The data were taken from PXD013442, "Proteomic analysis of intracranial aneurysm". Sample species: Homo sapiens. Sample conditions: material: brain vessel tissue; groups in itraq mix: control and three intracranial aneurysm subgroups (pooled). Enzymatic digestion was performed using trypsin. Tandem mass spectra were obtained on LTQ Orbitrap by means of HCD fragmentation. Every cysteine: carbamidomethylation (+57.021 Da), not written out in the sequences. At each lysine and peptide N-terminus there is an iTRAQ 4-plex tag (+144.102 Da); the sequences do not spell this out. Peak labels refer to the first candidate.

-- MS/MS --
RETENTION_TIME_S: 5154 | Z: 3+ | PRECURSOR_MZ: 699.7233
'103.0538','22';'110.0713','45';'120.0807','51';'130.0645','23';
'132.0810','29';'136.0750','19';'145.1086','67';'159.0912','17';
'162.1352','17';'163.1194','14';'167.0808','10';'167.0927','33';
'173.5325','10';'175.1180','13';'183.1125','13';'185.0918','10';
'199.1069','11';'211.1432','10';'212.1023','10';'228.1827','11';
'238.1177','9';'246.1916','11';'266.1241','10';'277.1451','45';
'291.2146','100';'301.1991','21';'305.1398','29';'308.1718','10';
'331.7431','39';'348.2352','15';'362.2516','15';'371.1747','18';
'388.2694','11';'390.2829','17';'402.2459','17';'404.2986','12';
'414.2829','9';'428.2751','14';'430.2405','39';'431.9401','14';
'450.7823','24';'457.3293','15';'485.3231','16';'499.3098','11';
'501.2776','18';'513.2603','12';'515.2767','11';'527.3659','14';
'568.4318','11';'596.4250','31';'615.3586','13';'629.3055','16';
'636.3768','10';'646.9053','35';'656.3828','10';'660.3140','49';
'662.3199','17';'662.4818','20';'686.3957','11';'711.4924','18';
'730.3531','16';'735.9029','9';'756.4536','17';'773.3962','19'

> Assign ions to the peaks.
immonium F = 120.0807, immonium Y = 136.0750, intact tag = 145.1086, immonium W = 159.0912, y1 = 175.1180, a1 = 277.1451, b1 = 305.1398, b5++ = 450.7823, b6++ = 499.3098, b3 = 515.2767, y5 = 629.3055, y6 = 730.3531

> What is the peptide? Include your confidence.
1. CPLLKPWALTFSYGR | secure, 99%

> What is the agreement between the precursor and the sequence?
Calculation gives m/z 699.7234, hence an error of -0.2 ppm.

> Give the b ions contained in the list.
b1, b3, b5 and b6.

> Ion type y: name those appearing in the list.
y1, y5 and y6.

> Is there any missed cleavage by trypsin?
None were missed.